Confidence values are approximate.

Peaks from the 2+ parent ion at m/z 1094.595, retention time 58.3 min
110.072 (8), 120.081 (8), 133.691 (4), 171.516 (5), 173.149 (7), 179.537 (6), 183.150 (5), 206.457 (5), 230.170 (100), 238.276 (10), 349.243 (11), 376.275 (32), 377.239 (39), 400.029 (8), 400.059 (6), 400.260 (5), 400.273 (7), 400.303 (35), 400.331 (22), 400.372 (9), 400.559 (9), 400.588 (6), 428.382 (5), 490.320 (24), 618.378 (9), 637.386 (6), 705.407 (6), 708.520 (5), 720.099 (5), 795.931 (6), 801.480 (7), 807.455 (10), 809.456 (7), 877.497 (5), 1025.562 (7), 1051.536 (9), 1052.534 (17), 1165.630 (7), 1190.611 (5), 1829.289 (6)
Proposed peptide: (+229.16)-FIFGNQDLFATSQNK(+229.16)
Estimated confidence: 99%
Other possibilities: none
Molecular formula: C95[13C]8H156N22[15N]2O28 | Theoretical neutral mass: 2187.1730 Da | Intensity explained: 50% | Bond coverage: 8 of 14 | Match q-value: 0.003 | From protein: E3 ubiquitin-protein ligase (Itch, A0A0G2K9T1) | Position in protein: 379-393 | Organism: Rattus norvegicus | Measured neutral mass: 2187.175 Da | Order not shown by the fragments: G4-D7, L8-F9, A10-T11, Q13-N14
Ion assignments: imm(F) (120.081); tag ion (230.170); a1 (349.243); y1 (376.275); b1 (377.239); b2 (490.320); y3 (618.378); b3 (637.386); y4 (705.407); y6 (877.497); b7 (1051.536)

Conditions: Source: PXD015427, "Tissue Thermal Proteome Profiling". The sample was taken from Rattus norvegicus. Proteins were cut into peptides with trypsin. MS/MS on Q Exactive, fragmentation by HCD.